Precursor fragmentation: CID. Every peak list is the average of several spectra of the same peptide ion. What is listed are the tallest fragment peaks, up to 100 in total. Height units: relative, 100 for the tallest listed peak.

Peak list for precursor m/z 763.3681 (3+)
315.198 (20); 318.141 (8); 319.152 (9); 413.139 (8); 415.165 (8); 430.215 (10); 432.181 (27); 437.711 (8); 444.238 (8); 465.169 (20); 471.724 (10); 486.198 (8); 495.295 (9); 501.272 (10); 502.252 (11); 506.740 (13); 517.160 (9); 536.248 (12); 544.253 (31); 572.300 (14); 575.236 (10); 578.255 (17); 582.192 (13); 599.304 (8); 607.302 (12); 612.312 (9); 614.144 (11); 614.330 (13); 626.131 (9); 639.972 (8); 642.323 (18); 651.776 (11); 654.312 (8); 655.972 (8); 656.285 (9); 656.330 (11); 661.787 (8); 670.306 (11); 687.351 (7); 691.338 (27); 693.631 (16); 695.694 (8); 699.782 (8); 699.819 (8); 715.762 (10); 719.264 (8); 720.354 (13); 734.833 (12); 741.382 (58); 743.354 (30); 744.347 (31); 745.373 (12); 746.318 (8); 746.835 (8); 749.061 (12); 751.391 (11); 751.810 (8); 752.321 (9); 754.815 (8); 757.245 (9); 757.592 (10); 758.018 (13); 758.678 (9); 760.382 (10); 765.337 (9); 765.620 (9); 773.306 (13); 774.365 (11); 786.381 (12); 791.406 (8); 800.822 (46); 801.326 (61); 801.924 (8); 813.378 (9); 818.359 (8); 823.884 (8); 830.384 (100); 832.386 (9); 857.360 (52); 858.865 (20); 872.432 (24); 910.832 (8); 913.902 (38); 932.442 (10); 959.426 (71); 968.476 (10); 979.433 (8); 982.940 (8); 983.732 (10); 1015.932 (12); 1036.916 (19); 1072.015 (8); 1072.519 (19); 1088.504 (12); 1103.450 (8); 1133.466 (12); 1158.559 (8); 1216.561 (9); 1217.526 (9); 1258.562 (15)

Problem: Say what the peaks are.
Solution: 315.198 -> y3 +PAK | 444.238 -> y4 +E | 501.272 -> y5 +G | 572.300 -> y6 +A | 743.354 -> y8 +GN | 830.384 -> y9 +S | 959.426 -> y10 +E | 1072.519 -> y11 +L | 1258.562 -> y13 +GE | 774.365 -> y16²⁺ +MSA | 823.884 -> y17²⁺ +V | 318.141 -> b3 +M[+15.9949]GI | 432.181 -> b4 +N | 642.323 -> b6 +PI | 741.382 -> b7 +V | 872.432 -> b8 +M | 1216.561 -> b12 | 813.378 -> y9-NH3 | 471.724 -> y10-NH3²⁺ | 656.330 -> y14-H2O²⁺ | 699.819 -> y15-H2O²⁺ | 765.337 -> y16-H2O²⁺ | 415.165 -> b4-NH3 | 614.330 -> a6 | 599.304 -> PIVMSA internal

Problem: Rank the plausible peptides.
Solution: M[+15.9949]GINPIVMSAGELESGNAGEPAK
Reliability: 99%

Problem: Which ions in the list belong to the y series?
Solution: y3, y4, y5, y6, y8, y9, y10, y11, y13, y16 and y17.

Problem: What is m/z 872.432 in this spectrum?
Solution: m/z 872.432 is assigned as b8, that is, the first 8 residues (MGINPIVM), charge 1+.

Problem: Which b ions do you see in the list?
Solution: b3, b4, b6, b7, b8 and b12.

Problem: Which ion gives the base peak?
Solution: The peak at m/z 830.384 is assigned to y9, which represents the last 9 residues (SGNAGEPAK), charge 1+.